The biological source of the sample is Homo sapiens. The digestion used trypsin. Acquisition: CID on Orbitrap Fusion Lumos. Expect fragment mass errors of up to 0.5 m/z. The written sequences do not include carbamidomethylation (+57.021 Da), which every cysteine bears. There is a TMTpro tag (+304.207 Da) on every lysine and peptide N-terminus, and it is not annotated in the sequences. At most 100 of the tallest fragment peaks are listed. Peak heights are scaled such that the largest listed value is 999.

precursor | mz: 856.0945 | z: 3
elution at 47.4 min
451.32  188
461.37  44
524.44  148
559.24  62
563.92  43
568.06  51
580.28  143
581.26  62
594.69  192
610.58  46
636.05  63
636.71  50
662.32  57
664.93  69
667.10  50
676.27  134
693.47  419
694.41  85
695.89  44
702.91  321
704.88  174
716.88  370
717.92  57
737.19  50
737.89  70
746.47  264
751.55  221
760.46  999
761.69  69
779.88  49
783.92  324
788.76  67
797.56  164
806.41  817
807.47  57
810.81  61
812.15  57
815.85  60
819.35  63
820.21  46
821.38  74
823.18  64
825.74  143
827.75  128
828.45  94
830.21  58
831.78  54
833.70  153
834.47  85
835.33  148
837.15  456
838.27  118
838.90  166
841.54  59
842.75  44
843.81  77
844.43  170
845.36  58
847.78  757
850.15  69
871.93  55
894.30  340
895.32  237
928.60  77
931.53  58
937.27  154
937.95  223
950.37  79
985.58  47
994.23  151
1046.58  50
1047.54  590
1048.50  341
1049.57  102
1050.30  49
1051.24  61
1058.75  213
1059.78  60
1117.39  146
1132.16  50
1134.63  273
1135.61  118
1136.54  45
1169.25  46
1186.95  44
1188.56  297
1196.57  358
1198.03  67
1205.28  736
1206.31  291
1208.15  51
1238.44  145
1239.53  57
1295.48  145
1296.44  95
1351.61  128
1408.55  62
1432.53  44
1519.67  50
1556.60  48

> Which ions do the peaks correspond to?
y1 +K (451.32); y2 +E (580.28); y3 +L (693.47); y4 +I (806.41); y7 +PSG (1047.54); y7^2+ (524.44); y8 +S (1134.63); y10^2+ +GH (664.93); y12^2+ +TE (779.88); y14^2+ +GG (837.15); b9 (1238.44); b10 +G (1295.48); b11 +H (1432.53); b11^2+ (716.88); b12 +S (1519.67); b12^2+ (760.46); b16^2+ (937.27); b17^2+ +L (994.23); b18^2+ +E (1058.75); b5 or y15^2+ (894.30); y2 iso1 (581.26); y4 iso1 (807.47); y7 iso1 (1048.50); y8 iso1 (1135.61); b9 iso1 (1239.53); b10 iso1 (1296.44)

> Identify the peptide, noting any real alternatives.
CEQGDGGTEGHSPSGILEK
How sure: confident, 99%
Also possible: n/a

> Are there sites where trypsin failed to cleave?
No missed sites.